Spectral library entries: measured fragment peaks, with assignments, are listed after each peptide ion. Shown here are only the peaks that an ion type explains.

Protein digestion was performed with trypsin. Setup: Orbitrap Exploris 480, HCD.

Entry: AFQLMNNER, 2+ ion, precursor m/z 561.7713
120.081 | 90 [F immonium]; 158.092 | 3 [y1-NH3+]; 175.119 | 21 [y1+];
191.118 | 83 [a2+]; 214.155 | 9 [internal-QL-CO]; 219.113 | 31 [b2+];
242.150 | 4 [internal-QL]; 246.090 | 2 [internal-MN]; 276.133 | 12 [internal-FQ];
304.162 | 6 [y2+]; 323.634 | 3 [y5-NH3++]; 332.149 | 5 [y5++];
347.171 | 22 [b3+]; 401.176 | 5 [y3-NH3+]; 418.201 | 10 [y3+];
443.713 | 32 [y7-H2O++]; 460.257 | 2 [b4+]; 489.179 | 3 [internal-MNNE];
515.222 | 8 [y4-NH3+]; 532.247 | 39 [y4+]; 646.263 | 7 [y5-NH3+];
663.287 | 91 [y5+]; 776.371 | 100 [y6+]; 886.420 | 5 [y7-H2O+];
887.403 | 32 [y7-NH3+]; 904.431 | 59 [y7+]
Probability correct: 0.99

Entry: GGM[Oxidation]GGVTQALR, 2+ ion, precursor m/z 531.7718
158.092 | 9 [y1-NH3+]; 175.119 | 52 [y1+]; 262.086 | 17 [b3+];
288.203 | 34 [y2+]; 312.130 | 12 [b5-CH4SO+]; 359.240 | 12 [y3+];
411.199 | 9 [b6-CH4SO+]; 487.298 | 15 [y4+]; 499.776 | 24 [parent-CH4SO++];
588.346 | 56 [y5+]; 687.417 | 19 [y6+]; 744.436 | 32 [y7+];
801.457 | 100 [y8+]
Probability correct: 0.99

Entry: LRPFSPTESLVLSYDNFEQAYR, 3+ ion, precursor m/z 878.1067
120.081 | 45 [F immonium]; 136.076 | 73 [Y immonium]; 173.129 | 21 [internal-SL-CO];
175.119 | 53 [y1+]; 185.165 | 55 [internal-LV-CO]; 201.124 | 70 [internal-SL];
213.160 | 78 [internal-LV]; 326.244 | 35 [internal-LVL]; 338.181 | 22 [y2+];
409.221 | 21 [y3+]; 499.261 | 51 [b9-H2O++]; 508.266 | 60 [b9++];
537.279 | 22 [y4+]; 555.801 | 32 [b10-H2O++]; 564.806 | 18 [b10++];
601.341 | 18 [b5+]; 614.350 | 19 [b11++]; 666.320 | 28 [y5+];
813.392 | 23 [y6+]; 927.432 | 48 [y7+]; 928.478 | 28 [b8+];
997.512 | 60 [b9-H2O+]; 1015.522 | 51 [b9+]; 1042.462 | 66 [y8+];
1100.610 | 21 [a10+]; 1128.605 | 85 [b10+]; 1199.686 | 25 [a11+];
1205.523 | 58 [y9+]; 1227.678 | 56 [b11+]; 1292.555 | 100 [y10+];
1405.645 | 63 [y11+]; 1504.699 | 18 [y12+]
Probability correct: 0.99